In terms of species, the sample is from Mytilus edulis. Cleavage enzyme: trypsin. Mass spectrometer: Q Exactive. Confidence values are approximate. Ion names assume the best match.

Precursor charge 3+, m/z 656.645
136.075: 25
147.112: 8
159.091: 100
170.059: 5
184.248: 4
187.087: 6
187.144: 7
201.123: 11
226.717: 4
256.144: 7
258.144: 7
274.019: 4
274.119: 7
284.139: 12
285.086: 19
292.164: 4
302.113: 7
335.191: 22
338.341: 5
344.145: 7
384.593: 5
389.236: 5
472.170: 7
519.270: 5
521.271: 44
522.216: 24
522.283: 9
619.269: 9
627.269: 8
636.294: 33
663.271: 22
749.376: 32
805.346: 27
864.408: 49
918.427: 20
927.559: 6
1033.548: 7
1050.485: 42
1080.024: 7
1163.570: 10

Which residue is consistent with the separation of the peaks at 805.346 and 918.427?
The gap amounts to 113.081; the matching residue is leucine or isoleucine (L/I) at residue mass 113.084.

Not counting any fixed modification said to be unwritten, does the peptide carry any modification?
No, none.

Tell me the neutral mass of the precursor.
Using (m/z − 1.00728) × 3, the mass is 1966.913 Da.

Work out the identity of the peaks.
147.11: y1 +K | 335.19: y3 +ST | 521.27: y4 +W | 636.29: y5 +D | 749.38: y6 +L | 864.41: y7 +D | 1050.49: y8 +W | 1163.57: y9 +L | 292.16: b2 +YK | 522.22: b4 +DD | 619.27: b5 +P | 805.35: b6 +W | 918.43: b7 +L | 256.14: internal PW-28 | 274.12: internal WS | 284.14: internal PW | 302.11: internal WD | 344.15: internal DLD | 136.08: imm(Y) | 159.09: imm(W)

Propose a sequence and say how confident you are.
{"YKDDPWLWDLDWSTK": "very strong"}

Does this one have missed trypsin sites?
1 missed, following K2.

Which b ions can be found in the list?
b2, b4, b5, b6 and b7.